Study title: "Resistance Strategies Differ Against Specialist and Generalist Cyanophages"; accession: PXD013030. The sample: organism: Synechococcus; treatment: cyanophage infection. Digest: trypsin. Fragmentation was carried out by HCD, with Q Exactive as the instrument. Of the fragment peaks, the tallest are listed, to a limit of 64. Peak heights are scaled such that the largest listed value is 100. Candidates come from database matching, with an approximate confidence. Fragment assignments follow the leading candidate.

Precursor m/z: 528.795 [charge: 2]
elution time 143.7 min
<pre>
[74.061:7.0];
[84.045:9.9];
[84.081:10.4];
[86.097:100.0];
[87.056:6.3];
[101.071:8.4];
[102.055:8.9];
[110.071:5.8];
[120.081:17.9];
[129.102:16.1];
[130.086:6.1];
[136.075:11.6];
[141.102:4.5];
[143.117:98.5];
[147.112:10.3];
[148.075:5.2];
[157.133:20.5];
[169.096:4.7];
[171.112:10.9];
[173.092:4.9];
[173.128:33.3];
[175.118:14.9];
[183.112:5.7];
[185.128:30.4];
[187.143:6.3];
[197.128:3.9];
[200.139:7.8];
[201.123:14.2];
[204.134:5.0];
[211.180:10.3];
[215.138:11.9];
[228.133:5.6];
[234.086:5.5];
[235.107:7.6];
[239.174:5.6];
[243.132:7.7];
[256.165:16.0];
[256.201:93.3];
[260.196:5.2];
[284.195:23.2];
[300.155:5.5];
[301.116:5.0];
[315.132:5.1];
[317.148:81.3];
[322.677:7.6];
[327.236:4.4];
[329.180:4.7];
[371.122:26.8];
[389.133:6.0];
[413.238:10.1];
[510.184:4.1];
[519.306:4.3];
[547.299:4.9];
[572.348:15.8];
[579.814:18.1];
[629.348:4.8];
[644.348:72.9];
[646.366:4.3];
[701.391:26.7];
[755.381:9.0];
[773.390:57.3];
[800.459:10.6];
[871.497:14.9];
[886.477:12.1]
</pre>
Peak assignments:
547.299 y5
644.348 y6
322.677 y6^2
773.390 y7
886.477 y8
171.112 b1
284.195 b2
413.238 b3
755.381 y7-H2O
143.117 a1
256.201 a2
141.102 PA-CO internal
169.096 PA internal
215.138 IE-CO internal
243.132 IE internal
84.045 Imm-E-H2O
86.097 Imm-L/I
102.055 Imm-E
120.081 Imm-F
Assignment: (cam)-LIEPAGFRP
Probability: 0.85
Could also be: none of these, probability 0.15
Monoisotopic mass: 1055.5764 Da
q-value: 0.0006
Measured neutral mass: 1055.575 Da
Residues whose order the peaks leave open: A5-P9